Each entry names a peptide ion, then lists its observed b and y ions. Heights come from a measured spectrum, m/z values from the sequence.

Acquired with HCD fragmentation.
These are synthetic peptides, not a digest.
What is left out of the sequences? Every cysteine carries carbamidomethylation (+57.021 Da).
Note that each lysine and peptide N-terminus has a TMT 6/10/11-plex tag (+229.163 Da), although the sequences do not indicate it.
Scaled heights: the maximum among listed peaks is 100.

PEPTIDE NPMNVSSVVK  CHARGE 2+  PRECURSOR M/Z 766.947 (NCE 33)
344.213 (100) b1; 376.276 (75) y1; 441.266 (5) b2; 475.344 (23) y2
572.306 (12) b3; 574.413 (8) y3; 595.344 (6) y9 2+; 661.445 (12) y4
686.349 (24) b4; 748.477 (38) y5; 785.418 (24) b5; 847.545 (14) y6
872.450 (8) b6; 959.482 (8) b7; 961.588 (16) y7; 1058.550 (7) b8
1092.628 (4) y8; 1157.619 (15) b9; 1189.681 (45) y9

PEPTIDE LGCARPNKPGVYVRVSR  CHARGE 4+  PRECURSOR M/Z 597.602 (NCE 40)
175.119 (100) y1; 259.164 (3) y4 2+; 262.151 (7) y2; 308.698 (6) y5 2+
343.254 (21) b1; 361.219 (14) y3; 390.230 (4) y6 2+; 394.226 (34) b5 2+
400.276 (19) b2; 452.604 (6) b8 3+; 503.962 (12) b10 3+; 516.801 (16) y9 2+
534.321 (10) y12 3+; 536.985 (15) b11 3+; 560.306 (29) b3; 586.355 (18) y13 3+
591.340 (28) b12 3+; 610.034 (5) y14 3+; 624.362 (12) b13 3+; 631.344 (21) b4
676.396 (12) b14 3+; 678.403 (7) b8 2+; 682.384 (12) y16 3+; 695.430 (5) y10 2+
726.929 (5) b9 2+; 738.430 (63) b16 3+; 755.440 (13) b10 2+; 779.452 (10) y6
800.978 (24) y12 2+; 998.540 (10) b7; 1032.595 (5) y9

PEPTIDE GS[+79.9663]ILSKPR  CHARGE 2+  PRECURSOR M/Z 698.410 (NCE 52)
175.119 (80) y1; 272.172 (100) y2; 287.192 (88) b1; 415.276 (7) y5 2+
454.190 (3) b2; 629.430 (10) y3; 716.462 (11) y4; 829.546 (10) y5
942.630 (4) y6

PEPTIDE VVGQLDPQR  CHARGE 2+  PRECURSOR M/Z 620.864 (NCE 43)
175.119 (31) y1; 303.178 (2) y2; 329.239 (28) b1; 400.230 (100) y3
428.307 (11) b2; 485.328 (6) b3; 613.387 (12) b4; 726.471 (3) b5
813.421 (2) y7; 841.498 (13) b6; 912.490 (2) y8

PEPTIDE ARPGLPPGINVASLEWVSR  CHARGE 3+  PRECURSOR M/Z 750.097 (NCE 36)
175.119 (22) y1; 262.151 (6) y2; 306.195 (3) b4 2+; 361.219 (6) y3
362.737 (9) b5 2+; 411.263 (28) b6 2+; 457.308 (6) b2; 459.790 (9) b7 2+
488.301 (28) b8 2+; 544.843 (28) b9 2+; 547.299 (25) y4; 601.864 (100) b10 2+
611.383 (3) b4; 651.398 (28) b11 2+; 676.341 (16) y5; 686.917 (22) b12 2+
724.467 (22) b5; 730.433 (19) b13 2+; 762.912 (25) y14 2+; 786.975 (6) b14 2+
789.425 (12) y6; 851.496 (25) b15 2+; 876.457 (41) y7; 944.536 (3) b16 2+
947.495 (69) y8; 975.594 (19) b8; 1046.563 (69) y9; 1088.678 (6) b9
1160.606 (34) y10; 1202.721 (9) b10; 1330.711 (9) y12; 1427.764 (16) y13
1524.817 (6) y14

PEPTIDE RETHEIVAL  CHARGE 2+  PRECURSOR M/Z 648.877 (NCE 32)
203.139 (5) y2; 377.214 (7) b4 2+; 441.735 (70) b5 2+; 498.277 (92) b6 2+
515.314 (2) b2; 547.811 (100) b7 2+; 583.330 (63) b8 2+; 616.362 (2) b3
753.421 (2) b4; 882.463 (5) b5; 995.547 (3) b6; 1094.616 (2) b7

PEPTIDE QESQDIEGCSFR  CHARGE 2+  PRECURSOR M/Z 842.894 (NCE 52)
175.119 (100) y1; 322.187 (21) y2; 358.229 (96) b1; 409.219 (10) y3
487.271 (67) b2; 569.250 (4) y4; 574.303 (28) b3; 626.271 (20) y5
702.362 (13) b4; 755.314 (3) y6; 817.389 (80) b5; 868.398 (11) y7
930.473 (2) b6

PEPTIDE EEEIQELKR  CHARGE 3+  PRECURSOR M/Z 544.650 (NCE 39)
175.119 (74) y1; 266.692 (2) y2 2+; 323.234 (32) y3 2+; 359.213 (21) b1
387.755 (5) y4 2+; 451.785 (5) y5 2+; 488.255 (35) b2; 508.327 (39) y6 2+
532.377 (3) y2; 572.848 (15) y7 2+; 617.298 (100) b3; 637.369 (23) y8 2+
645.461 (5) y3; 729.416 (40) b8 2+; 730.382 (49) b4; 774.503 (5) y4
858.441 (14) b5; 902.562 (4) y5; 987.483 (15) b6; 1015.646 (2) y6
1100.567 (4) b7; 1144.689 (1) y7

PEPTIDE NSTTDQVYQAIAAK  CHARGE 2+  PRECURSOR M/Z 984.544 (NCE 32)
344.213 (21) b1; 376.276 (82) y1; 431.245 (11) b2; 447.313 (49) y2
518.350 (75) y3; 532.293 (14) b3; 631.434 (30) y4; 633.341 (8) b4
702.471 (38) y5; 748.367 (73) b5; 830.530 (24) y6; 876.426 (35) b6
975.494 (100) b7; 993.593 (38) y7; 1092.661 (10) y8; 1138.558 (25) b8
1220.720 (27) y9; 1266.616 (25) b9; 1335.747 (6) y10; 1337.653 (29) b10
1436.795 (7) y11; 1450.738 (25) b11; 1521.775 (13) b12; 1537.842 (4) y12
1592.812 (9) b13; 1624.874 (7) y13

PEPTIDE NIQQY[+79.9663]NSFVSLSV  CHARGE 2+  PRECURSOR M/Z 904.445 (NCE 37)
205.118 (44) y2; 318.202 (8) y3; 344.213 (28) b1; 457.297 (72) b2
585.356 (100) b3; 713.414 (99) b4; 956.444 (44) b5; 1070.487 (30) b6
1157.519 (34) b7; 1304.587 (18) b8

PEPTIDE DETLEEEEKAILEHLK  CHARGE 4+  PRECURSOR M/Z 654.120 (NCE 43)
313.713 (30) y3 2+; 345.197 (12) b1; 376.276 (100) y1; 378.234 (2) y4 2+
434.776 (2) y5 2+; 474.240 (16) b2; 489.360 (91) y2; 575.287 (37) b3
626.419 (28) y3; 688.371 (30) b4; 705.466 (1) y8 2+; 755.461 (12) y4
769.987 (1) y9 2+; 781.404 (32) b9 2+; 816.922 (41) b10 2+; 817.414 (58) b5
834.508 (1) y10 2+; 868.545 (8) y5; 873.464 (17) b11 2+; 899.030 (2) y11 2+
930.006 (7) b12 2+; 946.457 (10) b6; 963.551 (1) y12 2+; 994.527 (7) b13 2+
1052.667 (2) y7; 1075.499 (5) b7; 1204.542 (4) b8

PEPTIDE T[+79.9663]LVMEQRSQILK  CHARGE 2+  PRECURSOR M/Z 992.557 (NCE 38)
376.276 (100) y1; 411.184 (11) b1; 489.360 (51) y2; 551.351 (50) y7 2+
602.444 (24) y3; 615.872 (7) y8 2+; 623.337 (9) b3; 681.392 (15) y9 2+
730.502 (9) y4; 730.926 (8) y10 2+; 787.469 (42) y11 2+; 817.534 (25) y5
1101.694 (28) y7; 1361.777 (10) y9; 1460.846 (8) y10

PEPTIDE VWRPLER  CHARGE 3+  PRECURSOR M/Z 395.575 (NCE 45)
175.119 (100) y1; 257.653 (4) y4 2+; 304.162 (17) y2; 329.239 (62) b1
335.703 (2) y5 2+; 336.213 (8) b3 2+; 384.740 (3) b4 2+; 417.246 (24) y3
428.743 (4) y6 2+; 514.298 (66) y4

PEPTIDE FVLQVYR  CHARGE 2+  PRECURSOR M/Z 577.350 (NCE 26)
175.119 (94) y1; 338.182 (8) y2; 377.239 (34) b1; 476.307 (24) b2
565.309 (10) y4; 589.391 (28) b3; 678.393 (32) y5; 717.450 (65) b4
777.462 (42) y6; 816.518 (100) b5; 979.581 (70) b6